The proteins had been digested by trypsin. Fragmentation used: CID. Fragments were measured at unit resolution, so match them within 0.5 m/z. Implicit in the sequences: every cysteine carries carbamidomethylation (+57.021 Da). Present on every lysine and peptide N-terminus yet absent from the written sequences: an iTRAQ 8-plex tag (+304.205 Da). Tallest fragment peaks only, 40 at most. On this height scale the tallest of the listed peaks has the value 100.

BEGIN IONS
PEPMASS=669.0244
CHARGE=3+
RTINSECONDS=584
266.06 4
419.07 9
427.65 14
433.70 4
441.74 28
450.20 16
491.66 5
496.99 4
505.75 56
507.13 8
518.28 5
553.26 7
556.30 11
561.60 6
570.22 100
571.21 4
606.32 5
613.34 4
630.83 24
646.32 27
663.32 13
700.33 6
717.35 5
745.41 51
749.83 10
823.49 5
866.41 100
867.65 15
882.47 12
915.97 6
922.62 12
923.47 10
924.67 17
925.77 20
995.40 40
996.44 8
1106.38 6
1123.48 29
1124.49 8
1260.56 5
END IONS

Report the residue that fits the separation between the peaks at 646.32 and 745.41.
A gap of 99.09 fits valine (V), residue mass 99.07.

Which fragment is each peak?
507.13 = y(4), 606.32 = y(5), 866.41 = y(7), 433.70 = y(7)++, 995.40 = y(8), 1123.48 = y(9), 1260.56 = y(10), 630.83 = y(10)++, 419.07 = b(1), 518.28 = b(2), 646.32 = b(3), 745.41 = b(4), 882.47 = b(5), 441.74 = b(5)++, 505.75 = b(6)++, 570.22 = b(7)++, 700.33 = b(9)++, 749.83 = b(10)++, 823.49 = b(11)++, 915.97 = b(13)++, 1106.38 = y(9)-NH3, 553.26 = y(9)-H2O++, 717.35 = a(4), 663.32 = prec-H2O+++, 996.44 = y(8) iso1, 1124.49 = y(9) iso1

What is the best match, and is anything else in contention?
NVQVHQEPYVFNAR
Match confidence: 0.99
Close rivals: n/a